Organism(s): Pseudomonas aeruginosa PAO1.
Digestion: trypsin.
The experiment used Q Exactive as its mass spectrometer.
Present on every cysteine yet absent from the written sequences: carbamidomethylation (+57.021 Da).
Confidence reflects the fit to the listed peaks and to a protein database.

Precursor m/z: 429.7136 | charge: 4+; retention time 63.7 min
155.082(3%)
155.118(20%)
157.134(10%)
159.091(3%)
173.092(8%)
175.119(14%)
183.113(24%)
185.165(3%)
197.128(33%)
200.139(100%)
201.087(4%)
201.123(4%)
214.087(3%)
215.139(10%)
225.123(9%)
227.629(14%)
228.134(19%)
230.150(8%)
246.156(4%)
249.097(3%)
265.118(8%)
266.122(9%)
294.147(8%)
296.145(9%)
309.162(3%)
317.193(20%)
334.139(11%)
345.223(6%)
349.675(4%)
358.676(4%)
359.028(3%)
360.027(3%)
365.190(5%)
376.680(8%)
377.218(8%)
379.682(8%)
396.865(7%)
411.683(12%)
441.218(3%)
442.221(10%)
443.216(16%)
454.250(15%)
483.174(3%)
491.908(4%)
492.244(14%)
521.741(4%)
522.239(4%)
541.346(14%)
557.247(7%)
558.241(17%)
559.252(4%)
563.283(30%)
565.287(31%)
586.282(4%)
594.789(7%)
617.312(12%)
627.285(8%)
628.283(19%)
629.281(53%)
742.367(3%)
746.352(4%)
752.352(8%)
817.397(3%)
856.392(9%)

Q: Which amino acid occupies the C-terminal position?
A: Arginine, written R.

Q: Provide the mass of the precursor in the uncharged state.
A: The calculation (m/z − 1.00728) × 4 returns 1714.825 Da.

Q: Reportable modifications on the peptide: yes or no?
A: No reportable modification.

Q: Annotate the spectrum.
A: y1 175.12 | a2 215.14 | b2-H2O 225.12 | y4²⁺ 227.63 | y2 246.16 | y5²⁺ 309.16 | y3 317.19 | y10³⁺ 396.87 | b8-H2O²⁺ 441.22 | y4 454.25 | y13³⁺ 491.91 | y9-H2O²⁺ 521.74 | y9-NH3²⁺ 522.24 | y10-NH3²⁺ 586.28 | y10²⁺ 594.79 | y5 617.31 | y6 746.35 | y7 817.40

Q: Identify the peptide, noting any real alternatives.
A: ELGDLKENAEYHAAR (confident, 99%)